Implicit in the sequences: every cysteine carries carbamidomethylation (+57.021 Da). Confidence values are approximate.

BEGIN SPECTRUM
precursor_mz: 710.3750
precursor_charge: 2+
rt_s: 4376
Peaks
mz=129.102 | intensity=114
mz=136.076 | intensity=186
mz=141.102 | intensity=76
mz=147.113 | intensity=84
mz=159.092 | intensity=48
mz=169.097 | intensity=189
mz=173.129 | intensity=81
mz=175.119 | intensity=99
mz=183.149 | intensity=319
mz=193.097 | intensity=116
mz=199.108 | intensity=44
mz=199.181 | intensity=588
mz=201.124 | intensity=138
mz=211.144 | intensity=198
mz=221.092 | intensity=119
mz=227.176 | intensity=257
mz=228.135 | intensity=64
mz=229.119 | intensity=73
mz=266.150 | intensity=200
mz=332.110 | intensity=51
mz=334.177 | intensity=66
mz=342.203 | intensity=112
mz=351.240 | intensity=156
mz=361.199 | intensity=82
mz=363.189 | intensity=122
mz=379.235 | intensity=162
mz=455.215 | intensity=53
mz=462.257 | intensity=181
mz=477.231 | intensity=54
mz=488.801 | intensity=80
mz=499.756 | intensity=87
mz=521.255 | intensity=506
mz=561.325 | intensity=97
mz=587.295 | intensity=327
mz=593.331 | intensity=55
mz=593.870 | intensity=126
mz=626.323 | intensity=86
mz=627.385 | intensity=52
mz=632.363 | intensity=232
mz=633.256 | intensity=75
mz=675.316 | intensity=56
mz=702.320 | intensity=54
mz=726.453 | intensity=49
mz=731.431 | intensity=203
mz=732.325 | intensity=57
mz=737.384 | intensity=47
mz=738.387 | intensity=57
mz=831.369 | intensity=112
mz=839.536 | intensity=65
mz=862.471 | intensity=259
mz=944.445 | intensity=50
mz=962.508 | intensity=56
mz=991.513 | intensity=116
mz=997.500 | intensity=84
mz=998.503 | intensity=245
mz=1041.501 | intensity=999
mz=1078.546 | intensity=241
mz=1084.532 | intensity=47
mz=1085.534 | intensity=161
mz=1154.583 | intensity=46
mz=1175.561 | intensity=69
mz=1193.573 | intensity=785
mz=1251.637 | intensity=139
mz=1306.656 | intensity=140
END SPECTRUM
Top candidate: ILDSEMVAVVTDK
Est. probability: 0.99
Elemental formula: C61H106N14O22S
Precursor mass error: +1.9 ppm
Bonds covered: 11 of 12
Precursor neutral mass: 1418.735 Da
Stretches of unproven order: T11-D12
Ions assigned: 147.11 (y1 +K), 363.19 (y3 +TD), 462.26 (y4 +V), 561.33 (y5 +V), 632.36 (y6 +A), 731.43 (y7 +V), 862.47 (y8 +M), 991.51 (y9 +E), 1078.55 (y10 +S), 1193.57 (y11 +D), 1306.66 (y12 +L), 227.18 (b2 +IL), 342.20 (b3 +D), 129.10 (y1-H2O), 1175.56 (y11-H2O), 199.18 (a2), 332.11 (internal DSE)

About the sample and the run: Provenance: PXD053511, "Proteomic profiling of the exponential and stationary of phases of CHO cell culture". This one is from Cricetulus griseus. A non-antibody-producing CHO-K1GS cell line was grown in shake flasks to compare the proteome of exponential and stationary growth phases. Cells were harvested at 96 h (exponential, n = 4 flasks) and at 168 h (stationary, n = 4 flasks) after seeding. Recorded for this sample: strain: CHO-K1GS (non-antibody producing); material: cell pellet; medium: CD FortiCHO with 4 mM L-glutamine; treatment: cycloheximide before harvest; dose: 100 µg/ml for 5 min; time: 96 h (exponential phase). Protein cleavage by trypsin. Instrument: Orbitrap Eclipse (fragmentation by HCD).